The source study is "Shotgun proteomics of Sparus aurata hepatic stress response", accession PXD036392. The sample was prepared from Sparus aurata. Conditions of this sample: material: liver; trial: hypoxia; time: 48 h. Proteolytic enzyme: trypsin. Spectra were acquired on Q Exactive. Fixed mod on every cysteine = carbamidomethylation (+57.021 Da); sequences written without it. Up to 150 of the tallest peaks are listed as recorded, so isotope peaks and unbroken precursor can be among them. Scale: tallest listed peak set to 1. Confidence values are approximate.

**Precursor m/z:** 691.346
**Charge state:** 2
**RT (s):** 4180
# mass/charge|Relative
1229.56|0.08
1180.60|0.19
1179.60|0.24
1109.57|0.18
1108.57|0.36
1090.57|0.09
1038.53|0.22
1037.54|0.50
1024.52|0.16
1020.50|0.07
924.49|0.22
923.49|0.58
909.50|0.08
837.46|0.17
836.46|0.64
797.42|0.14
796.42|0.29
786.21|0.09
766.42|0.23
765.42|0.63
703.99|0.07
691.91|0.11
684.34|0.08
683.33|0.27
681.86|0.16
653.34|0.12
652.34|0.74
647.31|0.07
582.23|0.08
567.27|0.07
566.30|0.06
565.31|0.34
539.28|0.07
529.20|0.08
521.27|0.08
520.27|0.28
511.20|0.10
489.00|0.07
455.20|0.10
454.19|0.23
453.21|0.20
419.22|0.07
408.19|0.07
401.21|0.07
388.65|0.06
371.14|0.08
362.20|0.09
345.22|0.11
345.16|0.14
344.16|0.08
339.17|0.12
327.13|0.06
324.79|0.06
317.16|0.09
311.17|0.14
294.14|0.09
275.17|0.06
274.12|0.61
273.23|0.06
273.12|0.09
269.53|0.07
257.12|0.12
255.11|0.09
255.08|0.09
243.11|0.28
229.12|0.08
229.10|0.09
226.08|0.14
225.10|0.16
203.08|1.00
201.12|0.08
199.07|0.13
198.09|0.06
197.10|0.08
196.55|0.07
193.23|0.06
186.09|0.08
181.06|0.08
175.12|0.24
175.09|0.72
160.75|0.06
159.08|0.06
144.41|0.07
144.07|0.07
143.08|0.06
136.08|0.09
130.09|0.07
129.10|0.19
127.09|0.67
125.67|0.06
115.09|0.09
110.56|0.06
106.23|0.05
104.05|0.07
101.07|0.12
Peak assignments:
- 175.12: y(1)+
- 345.22: y(3)+
- 565.31: y(5)+
- 652.34: y(6)+
- 765.42: y(7)+
- 836.46: y(8)+
- 923.49: y(9)+
- 1037.54: y(10)+
- 1108.57: y(11)+
- 1179.60: y(12)+
- 203.08: b(2)+
- 274.12: b(3)+
- 345.16: b(4)+
- 1090.57: y(11)-H2O+
- 647.31: y(13)-NH3++
- 529.20: b(6)-NH3+
- 175.09: a(2)+
- 317.16: a(4)+
- 115.09: internal-AA-CO
- 143.08: internal-AA
- 159.08: internal-SA
- 186.09: internal-AN
- 201.12: internal-LS
- 255.11: internal-ANS-H2O
- 257.12: internal-AAN
- 273.12: internal-ANS
- 344.16: internal-AANS
- 104.05: imm M
- 136.08: imm Y
- 653.34: y(6)+ M+1
- 766.42: y(7)+ M+1
- 837.46: y(8)+ M+1
- 924.49: y(9)+ M+1
- 1038.53: y(10)+ M+1
- 1109.57: y(11)+ M+1
- 1180.60: y(12)+ M+1
Matches: {"AMAANSALSGYGIR": 0.99}
Formula: C58H96N18O19S
Calculated mass: 1380.6820 Da
Bonds covered: 10 of 13
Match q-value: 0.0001
Protein match: 15-hydroxyprostaglandin dehydrogenase [NAD(+)] (zgc:56585, A0A671YDM0)
Position in protein: 225-238
Taxon: Sparus aurata
Precursor neutral mass: 1380.677 Da
Residues whose order the peaks leave open: A1-M2, G10-Y11, G12-I13